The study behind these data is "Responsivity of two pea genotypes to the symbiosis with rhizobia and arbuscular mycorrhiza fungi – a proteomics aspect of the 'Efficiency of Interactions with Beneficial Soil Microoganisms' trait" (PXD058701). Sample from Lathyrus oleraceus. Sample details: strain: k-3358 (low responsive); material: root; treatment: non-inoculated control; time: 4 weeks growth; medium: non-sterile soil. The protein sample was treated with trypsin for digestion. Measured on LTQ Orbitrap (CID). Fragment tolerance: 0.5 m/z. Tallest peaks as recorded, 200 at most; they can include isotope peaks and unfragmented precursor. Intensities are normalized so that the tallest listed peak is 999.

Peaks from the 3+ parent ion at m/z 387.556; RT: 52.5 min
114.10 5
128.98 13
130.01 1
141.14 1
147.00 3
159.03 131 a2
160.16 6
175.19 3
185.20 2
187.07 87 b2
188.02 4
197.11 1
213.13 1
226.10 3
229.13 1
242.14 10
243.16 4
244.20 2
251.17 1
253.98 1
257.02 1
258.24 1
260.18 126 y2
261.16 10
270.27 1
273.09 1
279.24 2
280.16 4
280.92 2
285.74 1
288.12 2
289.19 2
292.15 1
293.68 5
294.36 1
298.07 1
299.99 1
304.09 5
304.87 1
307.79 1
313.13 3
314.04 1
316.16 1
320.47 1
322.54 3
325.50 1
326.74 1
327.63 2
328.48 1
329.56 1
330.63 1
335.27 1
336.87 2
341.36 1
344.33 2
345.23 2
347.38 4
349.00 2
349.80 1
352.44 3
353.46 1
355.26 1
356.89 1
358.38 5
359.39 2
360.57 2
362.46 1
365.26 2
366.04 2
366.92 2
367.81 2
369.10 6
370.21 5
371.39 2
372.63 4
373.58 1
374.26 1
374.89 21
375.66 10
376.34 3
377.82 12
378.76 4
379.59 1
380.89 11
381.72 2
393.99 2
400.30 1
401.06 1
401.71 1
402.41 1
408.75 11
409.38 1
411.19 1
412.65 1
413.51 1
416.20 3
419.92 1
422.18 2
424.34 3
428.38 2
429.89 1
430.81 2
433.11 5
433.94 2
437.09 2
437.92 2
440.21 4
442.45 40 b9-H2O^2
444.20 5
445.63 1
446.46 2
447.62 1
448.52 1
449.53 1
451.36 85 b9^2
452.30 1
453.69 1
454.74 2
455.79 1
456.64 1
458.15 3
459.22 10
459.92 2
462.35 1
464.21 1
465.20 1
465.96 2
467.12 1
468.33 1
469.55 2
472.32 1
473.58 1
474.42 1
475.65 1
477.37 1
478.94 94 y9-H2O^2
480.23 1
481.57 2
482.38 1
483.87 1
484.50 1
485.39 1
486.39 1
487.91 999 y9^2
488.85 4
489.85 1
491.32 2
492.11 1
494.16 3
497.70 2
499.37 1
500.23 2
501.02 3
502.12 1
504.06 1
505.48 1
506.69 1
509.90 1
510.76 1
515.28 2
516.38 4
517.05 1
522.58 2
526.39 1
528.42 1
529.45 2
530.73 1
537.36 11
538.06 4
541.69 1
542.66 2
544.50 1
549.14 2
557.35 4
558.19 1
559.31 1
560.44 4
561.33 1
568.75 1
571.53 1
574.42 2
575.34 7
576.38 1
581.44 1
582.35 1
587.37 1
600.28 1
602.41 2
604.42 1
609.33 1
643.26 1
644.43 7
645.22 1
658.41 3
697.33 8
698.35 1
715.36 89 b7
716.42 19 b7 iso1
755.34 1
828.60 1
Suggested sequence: SVGTLKEADLK
P(correct): 99%
Mods: none; Chemical formula: C50H89N13O18; Calculated mass: 1159.6449 Da; Intensity explained: 78%; Backbone bonds with an ion: 3 of 10; Neutral mass: 1159.646 Da; Residues the ladder does not order: S1-V2, G3-E7, A8-D9, L10-K11